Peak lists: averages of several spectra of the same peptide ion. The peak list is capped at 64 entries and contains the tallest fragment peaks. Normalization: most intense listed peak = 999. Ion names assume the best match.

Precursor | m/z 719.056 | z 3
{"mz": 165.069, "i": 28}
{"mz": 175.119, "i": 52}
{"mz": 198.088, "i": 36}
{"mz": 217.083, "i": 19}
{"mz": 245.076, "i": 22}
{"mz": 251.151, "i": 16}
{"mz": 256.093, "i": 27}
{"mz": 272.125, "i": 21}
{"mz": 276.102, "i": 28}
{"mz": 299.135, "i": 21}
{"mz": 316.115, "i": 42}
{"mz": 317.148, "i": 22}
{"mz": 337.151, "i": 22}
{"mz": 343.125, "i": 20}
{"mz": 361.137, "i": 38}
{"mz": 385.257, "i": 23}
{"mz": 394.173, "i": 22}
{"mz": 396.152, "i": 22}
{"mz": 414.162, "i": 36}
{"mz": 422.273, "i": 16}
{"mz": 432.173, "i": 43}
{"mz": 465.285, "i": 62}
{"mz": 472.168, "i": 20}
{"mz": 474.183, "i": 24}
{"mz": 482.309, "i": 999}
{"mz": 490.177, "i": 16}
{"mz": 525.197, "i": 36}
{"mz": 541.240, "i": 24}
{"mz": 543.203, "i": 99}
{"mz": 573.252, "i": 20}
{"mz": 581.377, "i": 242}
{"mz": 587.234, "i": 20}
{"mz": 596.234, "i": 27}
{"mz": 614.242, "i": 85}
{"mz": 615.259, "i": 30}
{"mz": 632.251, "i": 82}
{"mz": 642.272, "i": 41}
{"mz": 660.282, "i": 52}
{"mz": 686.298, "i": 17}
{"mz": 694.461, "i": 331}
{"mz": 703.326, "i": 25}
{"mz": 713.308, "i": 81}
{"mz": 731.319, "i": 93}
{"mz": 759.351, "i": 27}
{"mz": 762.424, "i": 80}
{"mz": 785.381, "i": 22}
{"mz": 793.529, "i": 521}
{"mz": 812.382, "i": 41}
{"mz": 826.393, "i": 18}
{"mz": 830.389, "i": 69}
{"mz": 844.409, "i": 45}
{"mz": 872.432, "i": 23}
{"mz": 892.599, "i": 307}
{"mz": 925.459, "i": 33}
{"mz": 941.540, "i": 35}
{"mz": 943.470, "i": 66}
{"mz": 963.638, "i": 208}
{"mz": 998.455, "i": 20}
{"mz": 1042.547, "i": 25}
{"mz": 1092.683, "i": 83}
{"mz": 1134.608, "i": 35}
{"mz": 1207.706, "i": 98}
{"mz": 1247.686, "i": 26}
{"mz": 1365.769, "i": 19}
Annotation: 175.119: y1 | 217.083: internal-TD | 245.076: internal-DE | 316.115: internal-DEA | 317.148: internal-ASGT | 361.137: internal-SGTD | 385.257: y3 | 465.285: y4-NH3 | 482.309: y4 | 581.377: y5 | 694.461: y6 | 762.424: y15++ | 793.529: y7 | 830.389: b8-NH3 | 892.599: y8 | 963.638: y9 | 1092.683: y10 | 1207.706: y11 | 1365.769: y13
Proposed peptide: LTNM(+15.99)RASGTDEAVVLVPPIR
How sure: 99%
Theoretical neutral mass: 2154.1467 Da | Backbone bonds with an ion: 12 of 19 | From protein: Large ribosomal subunit assembly factor BipA (bipA, P0DTT0) | Residues: 543-562 | Protein's organism: Escherichia coli | Order taken from the database: L1-R5, A6-S7, G8-T9, P18-I19

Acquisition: This one is from Escherichia coli. Fragmentation type: HCD.